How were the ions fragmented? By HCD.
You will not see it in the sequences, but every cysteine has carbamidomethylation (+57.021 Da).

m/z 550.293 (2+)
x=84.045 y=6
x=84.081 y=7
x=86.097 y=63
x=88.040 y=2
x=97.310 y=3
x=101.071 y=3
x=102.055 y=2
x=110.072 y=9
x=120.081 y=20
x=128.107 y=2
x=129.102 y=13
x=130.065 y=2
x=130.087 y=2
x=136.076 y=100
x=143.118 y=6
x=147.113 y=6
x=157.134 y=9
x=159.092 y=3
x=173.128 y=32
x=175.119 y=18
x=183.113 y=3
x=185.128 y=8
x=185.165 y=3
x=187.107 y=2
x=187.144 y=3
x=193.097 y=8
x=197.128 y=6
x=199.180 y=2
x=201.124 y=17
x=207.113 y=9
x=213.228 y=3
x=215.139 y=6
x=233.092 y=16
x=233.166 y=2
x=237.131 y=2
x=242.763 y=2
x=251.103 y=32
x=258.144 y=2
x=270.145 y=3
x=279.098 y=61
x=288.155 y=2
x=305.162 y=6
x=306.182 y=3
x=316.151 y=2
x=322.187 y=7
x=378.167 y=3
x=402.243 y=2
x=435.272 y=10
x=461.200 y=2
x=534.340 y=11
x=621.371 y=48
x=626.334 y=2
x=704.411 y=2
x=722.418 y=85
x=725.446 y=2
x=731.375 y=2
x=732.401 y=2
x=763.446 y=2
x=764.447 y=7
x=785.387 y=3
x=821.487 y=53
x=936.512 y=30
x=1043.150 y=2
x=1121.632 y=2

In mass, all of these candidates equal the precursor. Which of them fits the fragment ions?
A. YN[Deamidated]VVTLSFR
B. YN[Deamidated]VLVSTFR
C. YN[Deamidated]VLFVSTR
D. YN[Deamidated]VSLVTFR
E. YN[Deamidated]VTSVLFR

E, namely YN[Deamidated]VTSVLFR. Ion matches (b and y): 7 for A, 7 for B, 6 for C, 7 for D and 10 for E.

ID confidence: 99%
Fragment annotation:
ion	m/z
Imm-Y	136.076
y(6)	722.418
Imm-L/I	86.097
b(2)	279.098
y(7)	821.487
y(5)	621.371
int(VT-CO)	173.128
a(2)	251.103
y(8)	936.512
Imm-F	120.081
y(1)	175.119
int(VT)	201.124
y(4)	534.340
y(3)	435.272
y(2)	322.187
y(2)-NH3	305.162
b(3)	378.167
int(VT-H2O)	183.113
int(VTS-H2O)	270.145
y(6)-H2O	704.411
int(N[Deamidated]VT)	316.151
int(SV)	187.107
b(4)-H2O	461.200
y(7)-H2O^2	402.243
int(VTS)	288.155